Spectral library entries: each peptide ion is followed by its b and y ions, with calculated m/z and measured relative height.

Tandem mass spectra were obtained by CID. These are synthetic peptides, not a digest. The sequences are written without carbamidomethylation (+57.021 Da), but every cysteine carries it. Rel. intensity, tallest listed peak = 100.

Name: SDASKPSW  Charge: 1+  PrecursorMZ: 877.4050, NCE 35
{675.3461, 100} <y6>
{361.1354, 51} <b4>
{489.2303, 36} <b5>
{389.1819, 27} <y3>
{673.3151, 20} <b7>
{517.2769, 14} <y4>
{586.2831, 12} <b6>
{604.3090, 11} <y5>
{274.1034, 6} <b3>
{292.1292, 2} <y2>
{790.3730, 1} <y7>

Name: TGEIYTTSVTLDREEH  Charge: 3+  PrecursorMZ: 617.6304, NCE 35
{725.8441, 100} <y12^2>
{782.3861, 56} <y13^2>
{846.9074, 29} <y14^2>
{644.3124, 27} <y11^2>
{783.8859, 11} <b14^2>
{288.1190, 10} <b3>
{593.7886, 9} <y10^2>
{875.4182, 9} <y15^2>
{401.2031, 7} <b4>
{848.4072, 7} <b15^2>
{543.2647, 4} <y9^2>
{564.2664, 3} <b5>
{570.2631, 1} <y4>

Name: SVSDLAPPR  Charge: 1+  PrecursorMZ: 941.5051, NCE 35
{553.3456, 100} <y5>
{369.2245, 16} <y3>
{440.2616, 7} <y4>
{668.3726, 4} <y6>
{755.4046, 2} <y7>
{573.2878, 1} <b6>

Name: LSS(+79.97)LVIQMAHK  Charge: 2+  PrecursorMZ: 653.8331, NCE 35
{727.3920, 100} <y6>
{614.3079, 60} <y5>
{597.2911, 59} <y10^2>
{826.4604, 35} <y7>
{553.7750, 34} <y9^2>
{486.2493, 28} <y4>
{939.5444, 26} <y8>
{355.2088, 21} <y3>
{470.2758, 19} <y8^2>
{580.2742, 15} <b5>
{1160.5533, 10} <b10>
{284.1717, 9} <y2>
{368.1217, 4} <b3>
{413.7338, 4} <y7^2>
{821.4169, 4} <b7>
{1106.5428, 4} <y9>
{481.2058, 3} <b4>
{693.3583, 3} <b6>
{201.1234, 2} <b2>
{952.4573, 2} <b8>
{1023.4944, 2} <b9>
{364.1996, 1} <y6^2>